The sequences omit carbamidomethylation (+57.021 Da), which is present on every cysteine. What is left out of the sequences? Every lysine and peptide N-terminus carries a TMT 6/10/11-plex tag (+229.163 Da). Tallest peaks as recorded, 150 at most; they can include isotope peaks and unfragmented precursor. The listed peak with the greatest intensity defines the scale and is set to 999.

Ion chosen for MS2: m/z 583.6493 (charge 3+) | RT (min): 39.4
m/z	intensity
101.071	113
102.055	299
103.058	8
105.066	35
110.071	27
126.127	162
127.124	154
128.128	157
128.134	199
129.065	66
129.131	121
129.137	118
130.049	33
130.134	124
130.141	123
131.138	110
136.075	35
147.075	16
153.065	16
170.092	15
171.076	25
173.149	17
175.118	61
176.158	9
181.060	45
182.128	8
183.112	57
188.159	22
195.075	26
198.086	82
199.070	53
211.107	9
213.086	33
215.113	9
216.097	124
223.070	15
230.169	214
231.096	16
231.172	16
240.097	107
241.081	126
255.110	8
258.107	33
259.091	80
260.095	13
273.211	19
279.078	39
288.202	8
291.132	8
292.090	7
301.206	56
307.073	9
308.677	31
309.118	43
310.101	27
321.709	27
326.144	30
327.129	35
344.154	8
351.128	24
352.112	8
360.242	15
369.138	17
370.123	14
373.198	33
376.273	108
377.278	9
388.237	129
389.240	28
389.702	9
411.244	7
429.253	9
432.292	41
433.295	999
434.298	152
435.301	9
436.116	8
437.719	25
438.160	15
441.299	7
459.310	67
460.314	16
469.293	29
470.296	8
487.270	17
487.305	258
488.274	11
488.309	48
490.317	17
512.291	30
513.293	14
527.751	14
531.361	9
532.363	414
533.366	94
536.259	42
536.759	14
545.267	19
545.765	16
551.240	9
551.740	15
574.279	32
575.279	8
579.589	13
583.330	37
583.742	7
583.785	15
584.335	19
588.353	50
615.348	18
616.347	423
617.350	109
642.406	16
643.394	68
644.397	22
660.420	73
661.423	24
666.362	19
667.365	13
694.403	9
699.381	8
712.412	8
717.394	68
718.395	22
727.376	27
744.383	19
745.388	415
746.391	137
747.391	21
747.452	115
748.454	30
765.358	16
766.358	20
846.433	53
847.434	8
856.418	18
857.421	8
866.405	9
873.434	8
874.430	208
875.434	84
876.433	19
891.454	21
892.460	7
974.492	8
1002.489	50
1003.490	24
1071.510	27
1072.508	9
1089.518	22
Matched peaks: 376.273 -> y1, 433.295 -> y2, 532.363 -> y3, 660.420 -> y4, 747.452 -> y5, 301.206 -> b1, 388.237 -> b2, 487.305 -> b3, 616.347 -> b4, 745.388 -> b5, 874.430 -> b6, 1002.489 -> b7, 1089.518 -> b8, 642.406 -> y4-H2O, 643.394 -> y4-NH3, 429.253 -> y6-H2O^2, 469.293 -> b3-H2O, 727.376 -> b5-H2O, 856.418 -> b6-H2O, 1071.510 -> b8-H2O, 273.211 -> a1, 360.242 -> a2, 459.310 -> a3, 588.353 -> a4, 717.394 -> a5, 846.433 -> a6, 974.492 -> a7, 198.086 -> internal-QS-H2O, 216.097 -> internal-QS, 231.096 -> internal-EE-CO, 240.097 -> internal-EQ-H2O, 241.081 -> internal-EE-H2O, 258.107 -> internal-EQ, 259.091 -> internal-EE, 326.144 -> internal-QSQ-H2O, 344.154 -> internal-QSQ, 101.071 -> imm Q, 102.055 -> imm E, 230.169 -> tag ion, 126.127 -> reporter, 127.124 -> reporter, 128.128 -> reporter, 128.134 -> reporter, 129.131 -> reporter, 129.137 -> reporter, 130.134 -> reporter, 130.141 -> reporter, 131.138 -> reporter, 103.058 -> imm E 13C, 231.172 -> tag ion 13C, 260.095 -> internal-EE 13C, 377.278 -> y1 13C, 389.240 -> b2 13C, 434.298 -> y2 13C, 435.301 -> y2 13C2, 460.314 -> a3 13C, 470.296 -> b3-H2O 13C, 488.309 -> b3 13C, 533.366 -> y3 13C, 617.350 -> b4 13C, 644.397 -> y4-NH3 13C, 661.423 -> y4 13C, 718.395 -> a5 13C, 746.391 -> b5 13C, 747.391 -> b5 13C2, 748.454 -> y5 13C, 847.434 -> a6 13C, 857.421 -> b6-H2O 13C, 875.434 -> b6 13C, 876.433 -> b6 13C2, 1003.490 -> b7 13C, 1072.508 -> b8-H2O 13C
Shortlist:
* ASVEEEQSQVGK (confidence 0.99)
Modifications: only the fixed ones | Error: -5.5 ppm | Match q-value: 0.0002 | From protein: GTPase IMAP family member 8 (Gimap8, Q75N62) | Neutral mass: 1747.926 Da | Residues the ladder does not order: none

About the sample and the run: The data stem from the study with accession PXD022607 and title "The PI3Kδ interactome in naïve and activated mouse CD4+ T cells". Sample source (organism): Mus musculus. The sample: material: CD4+ T cell blasts; extract: streptavidin affinity purification; mixed: p110δ-AviTag vs control pull-down, unstimulated vs TCR-stimulated. Digest: trypsin. Mass spectrometer Q Exactive Plus, fragmentation HCD.